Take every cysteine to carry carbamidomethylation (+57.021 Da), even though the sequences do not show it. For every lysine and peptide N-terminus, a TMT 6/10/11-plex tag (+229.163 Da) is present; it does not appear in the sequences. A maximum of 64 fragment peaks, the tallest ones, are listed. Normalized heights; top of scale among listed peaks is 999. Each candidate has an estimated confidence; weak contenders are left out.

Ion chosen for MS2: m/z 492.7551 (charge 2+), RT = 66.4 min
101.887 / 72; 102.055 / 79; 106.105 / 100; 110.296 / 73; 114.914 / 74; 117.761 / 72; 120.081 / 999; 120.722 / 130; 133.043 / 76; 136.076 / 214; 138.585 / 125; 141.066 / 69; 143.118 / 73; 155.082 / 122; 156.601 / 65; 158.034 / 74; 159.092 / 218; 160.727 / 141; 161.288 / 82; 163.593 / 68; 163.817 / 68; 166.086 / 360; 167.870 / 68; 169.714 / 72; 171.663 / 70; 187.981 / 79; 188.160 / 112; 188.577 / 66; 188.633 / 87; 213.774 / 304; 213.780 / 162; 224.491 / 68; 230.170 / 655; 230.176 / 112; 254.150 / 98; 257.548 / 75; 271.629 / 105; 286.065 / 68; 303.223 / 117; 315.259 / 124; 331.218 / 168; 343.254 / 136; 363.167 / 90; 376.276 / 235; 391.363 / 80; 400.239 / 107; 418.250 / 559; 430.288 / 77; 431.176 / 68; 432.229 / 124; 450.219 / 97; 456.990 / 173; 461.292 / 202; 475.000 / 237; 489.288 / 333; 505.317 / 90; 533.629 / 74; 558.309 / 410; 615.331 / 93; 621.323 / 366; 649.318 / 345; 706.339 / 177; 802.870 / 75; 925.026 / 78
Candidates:
1. TSACGLF [0.98]
Modified residues: only the fixed ones
Molecular formula: C40[13C]4H70N9[15N]O13S
Calculated mass: 983.4949 Da
Error: +0.8 ppm
Explained intensity: 44%
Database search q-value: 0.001
From protein: Serine/threonine-protein phosphatase PP2A 65 kDa regulatory subunit (Pp2A-29B, P36179)
Location: 147-153
Protein's organism: Drosophila melanogaster
Neutral mass: 983.496 Da
Peptide ends: one end was not made by the enzyme
Peak labels: y1 (166.09) | b1 (331.22) | b2 (418.25) | b3 (489.29) | b4 (649.32) | b5 (706.34) | b2-18 (400.24) | a1 (303.22) | a3 (461.29) | a4 (621.32) | F immonium (120.08) | C(cam) immonium (133.04) | cleaved tag (230.17)

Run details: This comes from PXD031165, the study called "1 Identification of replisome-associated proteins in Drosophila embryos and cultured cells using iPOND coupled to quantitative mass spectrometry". Origin (species): Drosophila melanogaster. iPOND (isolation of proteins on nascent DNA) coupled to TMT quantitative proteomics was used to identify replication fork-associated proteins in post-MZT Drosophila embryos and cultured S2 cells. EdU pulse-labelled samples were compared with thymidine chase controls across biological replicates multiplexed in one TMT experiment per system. Sample conditions: material: whole embryos; time: 3-5 h after egg laying (post-MZT); extract: iPOND streptavidin pull-down of EdU-labelled nascent chromatin; multiplexed conditions: EdU pulse and thymidine chase replicates. Protease: trypsin. Fragmentation = HCD.